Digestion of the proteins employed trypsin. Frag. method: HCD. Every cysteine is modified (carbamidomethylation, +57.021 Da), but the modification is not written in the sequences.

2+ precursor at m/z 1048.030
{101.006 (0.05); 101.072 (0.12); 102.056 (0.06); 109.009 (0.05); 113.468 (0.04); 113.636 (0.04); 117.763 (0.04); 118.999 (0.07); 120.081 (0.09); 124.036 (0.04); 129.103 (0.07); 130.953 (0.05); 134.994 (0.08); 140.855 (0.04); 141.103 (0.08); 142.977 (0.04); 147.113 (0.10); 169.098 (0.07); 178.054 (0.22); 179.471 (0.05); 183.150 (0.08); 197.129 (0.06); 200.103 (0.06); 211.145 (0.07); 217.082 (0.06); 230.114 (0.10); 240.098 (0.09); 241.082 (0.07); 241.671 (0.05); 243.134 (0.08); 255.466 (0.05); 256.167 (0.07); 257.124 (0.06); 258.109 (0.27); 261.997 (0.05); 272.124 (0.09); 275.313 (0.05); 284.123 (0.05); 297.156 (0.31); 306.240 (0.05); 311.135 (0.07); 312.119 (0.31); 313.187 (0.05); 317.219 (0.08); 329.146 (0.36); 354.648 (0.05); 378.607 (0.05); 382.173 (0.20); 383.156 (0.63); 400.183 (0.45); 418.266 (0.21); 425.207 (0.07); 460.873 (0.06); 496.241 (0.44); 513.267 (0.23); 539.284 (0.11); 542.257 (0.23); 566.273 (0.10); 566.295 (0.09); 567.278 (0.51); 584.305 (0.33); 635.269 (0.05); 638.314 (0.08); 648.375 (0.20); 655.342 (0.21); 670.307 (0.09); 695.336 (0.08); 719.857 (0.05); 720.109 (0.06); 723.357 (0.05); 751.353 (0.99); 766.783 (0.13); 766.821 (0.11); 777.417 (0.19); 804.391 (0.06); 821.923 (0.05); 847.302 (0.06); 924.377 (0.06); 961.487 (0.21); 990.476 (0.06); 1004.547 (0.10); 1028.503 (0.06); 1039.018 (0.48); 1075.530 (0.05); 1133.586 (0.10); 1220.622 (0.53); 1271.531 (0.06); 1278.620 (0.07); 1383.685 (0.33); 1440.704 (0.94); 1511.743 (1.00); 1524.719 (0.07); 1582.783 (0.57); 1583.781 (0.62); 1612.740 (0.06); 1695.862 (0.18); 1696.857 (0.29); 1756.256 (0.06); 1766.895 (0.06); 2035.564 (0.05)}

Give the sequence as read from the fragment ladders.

Precursor record: m/z 1048.030 | charge 2+ | neutral mass 2094.045 Da.

Take water plus a proton (19.018) as the start and read the y series from the C-terminus:
y1 147.113: +128.095 = K
y3 317.219: +170.106 = possibly A + V, or G + L/I (order not shown)
y4 418.266: +101.047 = T
y6 648.375: +230.109 = possibly E + T, or M + V (order not shown)
y7 777.417: +129.042 = E
y9 1004.547: +227.130 = possibly A + R, or L/I + N, or Q + V (order not shown)
y10 1133.586: +129.039 = E
y11 1220.622: +87.036 = S
y12 1383.685: +163.063 = Y
y13 1440.704: +57.019 = G
y14 1511.743: +71.039 = A
y15 1582.783: +71.040 = A
y16 1695.862: +113.079 = L/I
y17 1766.895: +71.033 = A
Remaining mass between the last y ion and MH+: 328.16 = an unresolved gap

The b-ion series, read from the N-terminus, with a start of 1.007 (one proton):
b2 258.109: +257.102 = possibly A + W, or C(+57.02) + P, or E + Q (order not shown)
b3 329.146: +71.037 = A
b4 400.183: +71.037 = A
b5 513.267: +113.084 = L/I
b6 584.305: +71.038 = A
b7 655.342: +71.037 = A

Result: (257.102 Da)AALAAGYSE(227.130 Da)E(230.109 Da)T(170.106 Da)K, incomplete where a mass is shown. L stands for leucine or isoleucine, which have the same mass.

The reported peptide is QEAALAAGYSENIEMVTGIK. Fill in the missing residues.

QE weighs 257.101, for the gap of 257.102.
NI weighs 227.127, for the gap of 227.130.
MV weighs 230.109, for the gap of 230.109.
GI weighs 170.106, for the gap of 170.106.
Whole peptide: calculated 2094.030 Da, measured 2094.045.

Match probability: 99%
Peaks accounted for: 1511.743 (y14); 1440.704 (y13); 383.156 (b4-NH3); 1583.781 (y15 isotope); 1582.783 (y15); 1220.622 (y11); 567.278 (b6-NH3); 1039.018 (p-H2O++); 400.183 (b4); 496.241 (b5-NH3); 329.146 (b3); 1383.685 (y12); 584.305 (b6); 312.119 (b3-NH3); 1696.857 (y16 isotope); 258.109 (b2); 513.267 (b5); 418.266 (y4); 655.342 (b7); 382.173 (b4-H2O); 648.375 (y6); 777.417 (y7); 1695.862 (y16); 101.072 (a1); 1133.586 (y10); 230.114 (a2); 1004.547 (y9); 147.113 (y1); 240.098 (b2-H2O); 272.124 (int EAA); 566.295 (b6-H2O); 695.336 (b8-NH3); 243.134 (int IE); 317.219 (y3); 638.314 (b7-NH3); 129.103 (y1-H2O); 256.167 (int AAL); 311.135 (b3-H2O); 241.082 (b2-NH3); 200.103 (int AAG); 217.082 (int SE); 102.056 (imm. E); 1766.895 (y17); 313.187 (int LAAG)